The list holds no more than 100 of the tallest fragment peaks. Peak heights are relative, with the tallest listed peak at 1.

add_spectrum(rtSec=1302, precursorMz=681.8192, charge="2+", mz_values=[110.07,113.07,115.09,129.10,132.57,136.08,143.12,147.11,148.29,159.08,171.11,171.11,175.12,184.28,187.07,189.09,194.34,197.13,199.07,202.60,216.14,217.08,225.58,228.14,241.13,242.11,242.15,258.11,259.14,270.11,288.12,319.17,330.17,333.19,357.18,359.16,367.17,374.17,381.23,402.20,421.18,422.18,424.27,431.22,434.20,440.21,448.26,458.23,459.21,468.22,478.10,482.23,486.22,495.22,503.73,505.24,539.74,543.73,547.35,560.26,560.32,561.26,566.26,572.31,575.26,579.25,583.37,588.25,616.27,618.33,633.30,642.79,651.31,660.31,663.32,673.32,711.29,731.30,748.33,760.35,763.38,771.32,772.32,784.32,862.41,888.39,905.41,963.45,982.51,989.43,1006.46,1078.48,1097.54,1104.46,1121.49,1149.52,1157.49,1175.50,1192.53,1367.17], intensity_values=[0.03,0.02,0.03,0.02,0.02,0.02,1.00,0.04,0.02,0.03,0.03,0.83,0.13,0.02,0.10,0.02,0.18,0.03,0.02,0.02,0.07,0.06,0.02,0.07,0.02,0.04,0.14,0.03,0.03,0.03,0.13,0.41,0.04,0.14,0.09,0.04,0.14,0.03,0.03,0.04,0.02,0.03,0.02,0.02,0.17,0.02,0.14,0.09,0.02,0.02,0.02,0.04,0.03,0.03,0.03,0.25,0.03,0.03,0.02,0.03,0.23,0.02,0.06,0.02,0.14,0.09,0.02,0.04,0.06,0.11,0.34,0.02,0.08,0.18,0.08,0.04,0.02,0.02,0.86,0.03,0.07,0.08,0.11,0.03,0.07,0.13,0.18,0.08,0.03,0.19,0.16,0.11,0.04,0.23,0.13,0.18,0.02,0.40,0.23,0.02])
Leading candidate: AVADTR(+0.98)DQADGSR
Confidence in the match: 99%
Formula: C52H87N19O24 | Intensity explained: 65% | Protein match: Polymeric immunoglobulin receptor (PIGR, P01833) | Position in protein: 610-622 | Measured neutral mass: 1361.624 Da
Peak annotations: 143.12 -> a2; 159.08 -> internal-AD-28; 171.11 -> b2; 175.12 -> y1; 187.07 -> internal-AD; 189.09 -> internal-DT-28; 199.07 -> internal-DT-18; 217.08 -> internal-DT; 241.13 -> internal-TR(+0.98)-18; 242.15 -> b3; 259.14 -> internal-TR(+0.98); 270.11 -> internal-ADT-18; 288.12 -> internal-ADT; 319.17 -> y3; 357.18 -> b4; 374.17 -> internal-DTR(+0.98); 434.20 -> y4; 440.21 -> b5-18; 458.23 -> b5; 495.22 -> y9-17(2+); 503.73 -> y9(2+); 505.24 -> y5; 588.25 -> y11-17(2+); 616.27 -> y6-17; 633.30 -> y6; 731.30 -> y7-17; 748.33 -> y7; 888.39 -> y8-17; 905.41 -> y8; 989.43 -> y9-17; 1006.46 -> y9; 1104.46 -> y10-17; 1121.49 -> y10; 1175.50 -> y11-17; 1192.53 -> y11

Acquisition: Sample: Homo sapiens. Proteins were proteolysed with trypsin. Dissociation method: HCD.